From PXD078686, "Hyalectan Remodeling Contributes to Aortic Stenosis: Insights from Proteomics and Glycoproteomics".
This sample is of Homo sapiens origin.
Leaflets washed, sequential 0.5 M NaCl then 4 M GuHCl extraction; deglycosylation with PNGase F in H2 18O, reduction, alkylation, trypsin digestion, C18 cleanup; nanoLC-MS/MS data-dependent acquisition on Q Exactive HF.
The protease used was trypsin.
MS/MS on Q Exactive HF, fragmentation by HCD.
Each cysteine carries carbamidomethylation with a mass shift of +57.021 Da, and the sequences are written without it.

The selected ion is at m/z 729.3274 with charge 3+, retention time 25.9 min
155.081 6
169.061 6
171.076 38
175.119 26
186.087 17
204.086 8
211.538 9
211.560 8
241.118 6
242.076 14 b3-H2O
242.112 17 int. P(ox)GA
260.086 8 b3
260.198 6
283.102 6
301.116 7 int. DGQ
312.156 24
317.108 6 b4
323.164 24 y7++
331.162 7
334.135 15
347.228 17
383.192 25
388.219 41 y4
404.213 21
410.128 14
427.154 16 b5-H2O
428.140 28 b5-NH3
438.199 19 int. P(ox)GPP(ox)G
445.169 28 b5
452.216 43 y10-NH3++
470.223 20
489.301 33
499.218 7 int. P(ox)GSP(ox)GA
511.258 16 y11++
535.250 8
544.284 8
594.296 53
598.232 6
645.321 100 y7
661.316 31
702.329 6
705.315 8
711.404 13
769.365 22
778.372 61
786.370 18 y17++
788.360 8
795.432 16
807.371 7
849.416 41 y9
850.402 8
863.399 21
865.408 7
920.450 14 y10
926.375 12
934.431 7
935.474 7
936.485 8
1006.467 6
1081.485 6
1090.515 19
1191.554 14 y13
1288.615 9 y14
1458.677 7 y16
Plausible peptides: {"GSDGQP(ox)GP(ox)P(ox)GPP(ox)GTAGFP(ox)GSP(ox)GAK": "70%"}